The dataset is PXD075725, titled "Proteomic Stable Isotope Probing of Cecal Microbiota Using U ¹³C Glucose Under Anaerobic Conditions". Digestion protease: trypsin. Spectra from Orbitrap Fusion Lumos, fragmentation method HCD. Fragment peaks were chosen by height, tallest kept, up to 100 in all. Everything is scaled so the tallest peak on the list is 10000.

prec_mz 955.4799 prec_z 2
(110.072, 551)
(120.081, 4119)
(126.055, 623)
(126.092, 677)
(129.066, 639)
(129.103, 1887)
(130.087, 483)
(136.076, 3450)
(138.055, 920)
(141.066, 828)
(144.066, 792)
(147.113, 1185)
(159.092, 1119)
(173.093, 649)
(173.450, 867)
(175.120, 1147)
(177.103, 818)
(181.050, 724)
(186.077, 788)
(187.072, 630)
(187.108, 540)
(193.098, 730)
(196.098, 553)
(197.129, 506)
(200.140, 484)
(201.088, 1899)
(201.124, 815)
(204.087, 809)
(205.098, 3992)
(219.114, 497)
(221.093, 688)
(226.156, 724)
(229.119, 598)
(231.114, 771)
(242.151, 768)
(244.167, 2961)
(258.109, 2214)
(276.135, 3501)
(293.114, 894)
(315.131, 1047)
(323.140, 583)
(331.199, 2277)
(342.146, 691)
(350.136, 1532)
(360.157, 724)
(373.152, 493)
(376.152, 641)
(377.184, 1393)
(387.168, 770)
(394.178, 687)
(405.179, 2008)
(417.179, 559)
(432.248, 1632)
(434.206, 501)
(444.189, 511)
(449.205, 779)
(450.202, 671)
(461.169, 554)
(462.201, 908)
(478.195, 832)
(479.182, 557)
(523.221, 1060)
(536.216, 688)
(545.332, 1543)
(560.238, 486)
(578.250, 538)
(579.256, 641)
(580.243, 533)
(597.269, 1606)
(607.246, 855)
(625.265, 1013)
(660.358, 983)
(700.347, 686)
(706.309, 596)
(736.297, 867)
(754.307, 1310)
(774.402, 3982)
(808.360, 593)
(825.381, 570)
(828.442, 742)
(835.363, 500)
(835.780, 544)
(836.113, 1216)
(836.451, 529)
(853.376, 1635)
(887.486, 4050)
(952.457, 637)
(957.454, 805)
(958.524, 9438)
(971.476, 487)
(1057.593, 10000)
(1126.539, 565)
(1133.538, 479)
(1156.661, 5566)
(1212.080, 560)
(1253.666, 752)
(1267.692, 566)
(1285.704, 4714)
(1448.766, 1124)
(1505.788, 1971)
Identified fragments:
120.081: immonium F
129.066: internal GA
129.103: y1-H2O
130.087: y1-NH3
136.076: immonium Y
147.113: y1
173.093: internal AE-CO
177.103: a2
187.072: internal EG
193.098: internal GY-CO
201.088: internal AE
201.124: internal EV-CO
205.098: b2
221.093: internal GY
226.156: y2-H2O
229.119: internal EV
244.167: y2
258.109: internal GAE
276.135: b3
293.114: internal YE
315.131: internal GAEG
331.199: y3
350.136: internal EGY
377.184: a4
387.168: b4-H2O
405.179: b4
432.248: y4
434.206: a5
444.189: b5-H2O
449.205: internal GYEV
462.201: b5
479.182: internal EGYE
545.332: y5
597.269: a6
625.265: b6
660.358: y6
736.297: b7-H2O
754.307: b7
774.402: y7
825.381: a8
835.363: b8-H2O
853.376: b8
887.486: y8
958.524: y9
1057.593: y10
1156.661: y11
1267.692: y12-H2O
1285.704: y12
1448.766: y13
1505.788: y14
Best candidate: FGAEGYEVVAINDLTSPK
Reliability: firm, 99%
Could also be: none in contention
Modifications: none
Elemental formula: C86H132N20O29
Explained intensity: 74%
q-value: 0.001
Observed mass: 1908.945 Da
Termini: one end was not made by the enzyme
Residues the ladder does not order: F1-G2